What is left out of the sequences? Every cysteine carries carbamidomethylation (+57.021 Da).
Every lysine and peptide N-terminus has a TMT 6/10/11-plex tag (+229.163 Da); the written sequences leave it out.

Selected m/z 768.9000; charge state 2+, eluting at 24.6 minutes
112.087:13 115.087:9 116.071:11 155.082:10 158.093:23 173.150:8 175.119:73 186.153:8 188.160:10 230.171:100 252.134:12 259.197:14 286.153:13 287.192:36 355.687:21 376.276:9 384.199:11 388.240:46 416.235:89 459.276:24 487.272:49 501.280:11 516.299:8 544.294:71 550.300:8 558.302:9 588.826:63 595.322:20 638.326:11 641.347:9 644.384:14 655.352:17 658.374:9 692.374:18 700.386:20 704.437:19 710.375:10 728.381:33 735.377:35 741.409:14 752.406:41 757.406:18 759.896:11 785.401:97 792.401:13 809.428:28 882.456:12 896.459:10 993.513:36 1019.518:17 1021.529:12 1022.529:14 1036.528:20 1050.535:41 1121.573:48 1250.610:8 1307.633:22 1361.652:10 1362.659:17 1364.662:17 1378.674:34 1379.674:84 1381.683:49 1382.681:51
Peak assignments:
175.119 y1
501.280 y5
558.302 y6
655.352 y7
752.406 y8
809.428 y9
896.459 y10
993.513 y11
1050.535 y12
1121.573 y13
1250.610 y14
287.192 b1
416.235 b2
487.272 b3
544.294 b4
641.347 b5
728.381 b6
785.401 b7
882.456 b8
1036.528 b10
158.093 y1-NH3
286.153 y3-NH3
638.326 y7-NH3
735.377 y8-NH3
792.401 y9-NH3
710.375 b6-H2O
259.197 a1
388.240 a2
459.276 a3
516.299 a4
700.386 a6
757.406 a7
759.896 precursor-H2O++
155.082 int. GP
252.134 int. GPP
112.087 imm. R-NH3
230.171 intact tag
Call: GEAGPSGPPGPTGAR [90%]
Theoretical neutral mass: 1535.7895 Da | Bonds covered: 11 of 14 | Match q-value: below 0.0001 | Protein: Collagen alpha-1(I) chain (Col1a1, P11087) | Species: Mus musculus | Neutral mass: 1535.785 Da | Order not fixed by the main ion series: P11-A14

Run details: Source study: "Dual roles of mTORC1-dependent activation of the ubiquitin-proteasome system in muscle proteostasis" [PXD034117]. The sample was taken from Mus musculus. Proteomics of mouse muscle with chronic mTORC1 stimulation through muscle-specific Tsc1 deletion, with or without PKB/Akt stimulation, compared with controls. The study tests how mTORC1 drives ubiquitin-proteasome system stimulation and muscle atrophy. Experimental condition: material: skeletal muscle. The digest was prepared with trypsin. Data acquired on Q Exactive HF.